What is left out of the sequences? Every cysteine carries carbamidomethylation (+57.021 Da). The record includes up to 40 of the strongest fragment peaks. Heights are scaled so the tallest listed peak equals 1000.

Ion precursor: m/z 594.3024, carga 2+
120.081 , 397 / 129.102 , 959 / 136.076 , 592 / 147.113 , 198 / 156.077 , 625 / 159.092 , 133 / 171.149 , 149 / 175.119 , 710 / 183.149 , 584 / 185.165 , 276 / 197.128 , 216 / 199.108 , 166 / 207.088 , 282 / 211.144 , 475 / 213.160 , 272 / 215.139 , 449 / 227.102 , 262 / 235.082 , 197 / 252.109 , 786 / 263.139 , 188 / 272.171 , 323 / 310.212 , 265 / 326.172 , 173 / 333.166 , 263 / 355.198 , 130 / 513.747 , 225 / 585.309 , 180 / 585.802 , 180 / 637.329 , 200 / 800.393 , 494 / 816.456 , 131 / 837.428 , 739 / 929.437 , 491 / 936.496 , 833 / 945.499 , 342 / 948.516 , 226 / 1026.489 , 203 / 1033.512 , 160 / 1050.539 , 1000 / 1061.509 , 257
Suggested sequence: HNVGFMVLDR 0.90
PTMs: none
Calculated monoisotopic mass: 1186.5917 Da
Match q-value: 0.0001
Source protein: Peptidyl-tRNA hydrolase (pth, H9UBU9)
Location: 18-27
Organism: Fervidobacterium pennivorans
Precursor neutral mass: 1186.590 Da
Residues the ladder does not order: G4-D9
Assigned peaks: 120.08 = immonium F, 175.12 = y1, 235.08 = b2-NH3, 252.11 = b2, 333.17 = b3-H2O, 837.43 = y7, 936.50 = y8, 1033.51 = y9-NH3, 1050.54 = y9
Further peaks fit a co-eluting peptide: YPEYGEYIR, charge 2, m/z 595.28; its peaks: 637.33 = y5, 800.39 = y6, 929.44 = y7, 1026.49 = y8

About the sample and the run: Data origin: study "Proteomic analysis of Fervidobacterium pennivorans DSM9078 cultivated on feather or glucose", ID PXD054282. The specimen is from Fervidobacterium pennivorans DSM 9078. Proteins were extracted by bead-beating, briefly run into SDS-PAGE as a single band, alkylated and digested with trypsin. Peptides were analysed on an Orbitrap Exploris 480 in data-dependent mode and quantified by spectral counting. Sample details: strain: DSM 9078; genome: CP003260. Peptides were generated by digestion with trypsin. The instrument in this experiment was Orbitrap Exploris 480.